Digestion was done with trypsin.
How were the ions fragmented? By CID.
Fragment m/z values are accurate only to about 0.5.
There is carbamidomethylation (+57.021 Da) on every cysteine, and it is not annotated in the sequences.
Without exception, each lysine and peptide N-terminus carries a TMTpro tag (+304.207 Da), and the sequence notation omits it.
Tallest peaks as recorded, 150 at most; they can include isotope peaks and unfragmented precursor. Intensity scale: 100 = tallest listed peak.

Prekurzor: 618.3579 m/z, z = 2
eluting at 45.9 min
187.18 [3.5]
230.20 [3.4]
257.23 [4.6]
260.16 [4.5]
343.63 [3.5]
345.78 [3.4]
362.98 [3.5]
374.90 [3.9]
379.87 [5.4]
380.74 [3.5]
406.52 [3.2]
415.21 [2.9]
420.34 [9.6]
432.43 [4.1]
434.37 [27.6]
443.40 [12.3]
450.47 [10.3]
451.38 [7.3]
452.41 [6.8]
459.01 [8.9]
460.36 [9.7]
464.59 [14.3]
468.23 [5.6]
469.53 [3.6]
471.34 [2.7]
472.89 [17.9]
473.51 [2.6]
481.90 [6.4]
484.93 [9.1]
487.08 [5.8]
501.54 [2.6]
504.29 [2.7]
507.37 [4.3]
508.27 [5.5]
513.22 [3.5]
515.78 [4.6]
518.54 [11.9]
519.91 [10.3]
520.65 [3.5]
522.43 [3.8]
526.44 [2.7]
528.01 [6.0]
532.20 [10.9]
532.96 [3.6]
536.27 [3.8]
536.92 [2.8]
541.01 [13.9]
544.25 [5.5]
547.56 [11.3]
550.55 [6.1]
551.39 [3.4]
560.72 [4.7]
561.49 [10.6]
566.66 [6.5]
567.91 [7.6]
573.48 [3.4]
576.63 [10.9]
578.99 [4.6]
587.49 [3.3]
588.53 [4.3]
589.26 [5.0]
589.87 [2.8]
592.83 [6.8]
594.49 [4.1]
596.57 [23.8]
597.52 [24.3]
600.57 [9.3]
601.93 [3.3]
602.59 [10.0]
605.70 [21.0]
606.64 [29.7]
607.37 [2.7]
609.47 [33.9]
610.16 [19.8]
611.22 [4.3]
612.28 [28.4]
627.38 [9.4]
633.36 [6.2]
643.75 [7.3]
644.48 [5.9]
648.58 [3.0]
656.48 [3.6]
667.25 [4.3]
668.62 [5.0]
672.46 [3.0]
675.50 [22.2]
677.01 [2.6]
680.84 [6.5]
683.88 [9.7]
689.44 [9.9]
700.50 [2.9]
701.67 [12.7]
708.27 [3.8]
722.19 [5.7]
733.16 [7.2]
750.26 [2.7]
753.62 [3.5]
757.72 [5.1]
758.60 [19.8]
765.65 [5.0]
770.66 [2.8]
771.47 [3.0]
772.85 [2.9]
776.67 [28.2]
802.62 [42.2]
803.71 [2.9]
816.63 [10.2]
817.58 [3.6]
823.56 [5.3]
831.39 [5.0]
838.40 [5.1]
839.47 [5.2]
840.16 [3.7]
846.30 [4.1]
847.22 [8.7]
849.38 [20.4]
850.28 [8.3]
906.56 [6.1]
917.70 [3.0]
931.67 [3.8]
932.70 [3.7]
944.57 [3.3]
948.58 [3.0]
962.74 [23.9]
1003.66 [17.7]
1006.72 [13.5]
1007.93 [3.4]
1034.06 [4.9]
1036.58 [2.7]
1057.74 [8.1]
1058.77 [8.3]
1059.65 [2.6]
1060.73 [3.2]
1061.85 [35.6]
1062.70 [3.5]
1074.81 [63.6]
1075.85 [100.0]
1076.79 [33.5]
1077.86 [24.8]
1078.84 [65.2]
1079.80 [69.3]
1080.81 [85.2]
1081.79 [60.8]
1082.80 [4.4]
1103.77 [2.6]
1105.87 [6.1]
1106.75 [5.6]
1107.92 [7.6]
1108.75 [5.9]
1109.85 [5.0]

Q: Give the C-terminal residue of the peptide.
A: R (arginine).

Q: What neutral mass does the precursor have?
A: 1234.701 Da, from (m/z − 1.00728) × 2.

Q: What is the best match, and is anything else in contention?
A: ELQTWVR
How sure: 0.90
Lower-ranked matches: EIQTWVR, probability 0.05

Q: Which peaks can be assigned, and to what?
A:
406.52,a1
434.37,b1
443.40,y3-NH3
460.36,y3
547.56,b2
561.49,y4
609.47,precursor-H2O++
675.50,b3
689.44,y5
758.60,b4-H2O
776.67,b4
802.62,y6
803.71,y6 iso1
962.74,b5
1061.85,b6
1062.70,b6 iso1